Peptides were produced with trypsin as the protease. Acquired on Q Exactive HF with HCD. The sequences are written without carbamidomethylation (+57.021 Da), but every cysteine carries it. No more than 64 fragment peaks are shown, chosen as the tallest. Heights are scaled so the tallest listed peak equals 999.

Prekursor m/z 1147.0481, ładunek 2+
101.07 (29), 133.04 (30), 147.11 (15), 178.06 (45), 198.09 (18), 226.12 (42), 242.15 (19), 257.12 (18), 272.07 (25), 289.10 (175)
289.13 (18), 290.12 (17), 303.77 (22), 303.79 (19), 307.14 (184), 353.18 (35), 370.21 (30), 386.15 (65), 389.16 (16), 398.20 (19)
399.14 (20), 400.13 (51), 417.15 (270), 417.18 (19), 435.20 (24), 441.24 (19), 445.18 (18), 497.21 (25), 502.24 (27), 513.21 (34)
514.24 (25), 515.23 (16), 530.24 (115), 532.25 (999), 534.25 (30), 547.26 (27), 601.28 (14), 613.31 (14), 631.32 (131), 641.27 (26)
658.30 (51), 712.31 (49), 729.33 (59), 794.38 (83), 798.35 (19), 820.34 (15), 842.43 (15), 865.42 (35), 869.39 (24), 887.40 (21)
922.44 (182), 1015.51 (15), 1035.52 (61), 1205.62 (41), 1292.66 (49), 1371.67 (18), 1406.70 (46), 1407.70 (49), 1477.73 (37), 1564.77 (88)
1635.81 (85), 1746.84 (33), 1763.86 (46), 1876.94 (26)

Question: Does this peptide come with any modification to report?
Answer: No, there is none to report.

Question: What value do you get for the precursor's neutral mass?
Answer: Using (m/z − 1.00728) × 2, the mass is 2292.082 Da.

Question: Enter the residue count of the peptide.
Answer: Residues: 21.

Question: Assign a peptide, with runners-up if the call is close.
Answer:
#1 CQQLQASANSGLIGAYVPQCK - 99%

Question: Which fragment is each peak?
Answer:
ion	m/z
y4	532.25
b3	417.15
y2	307.14
y8	922.44
b2	289.10
y5	631.32
b4	530.24
y15	1564.77
y16	1635.81
y6	794.38
internal PQC	386.15
y9	1035.52
b6	729.33
b3-NH3	400.13
b5	658.30
b6-NH3	712.31
y13+i	1407.70
y12	1292.66
y13	1406.70
y17	1763.86
internal PQ	226.12
y11	1205.62
y14	1477.73
y7	865.42
b4-NH3	513.21
y17-NH3	1746.84
internal QQL	370.21
a1	133.04
imm(Q)	101.07
a4	502.24
y18	1876.94
b5-NH3	641.27
b2-NH3	272.07
y4-H2O	514.24
b8-H2O	869.39
y3	435.20
b8	887.40
b3-H2O	399.14
internal QLQA	441.24
b7-H2O	798.35
internal QL	242.15
internal QQ	257.12
b13	1371.67
y2-H2O	289.13
y2-NH3	290.12
y4-NH3	515.23
a3	389.16
y1	147.11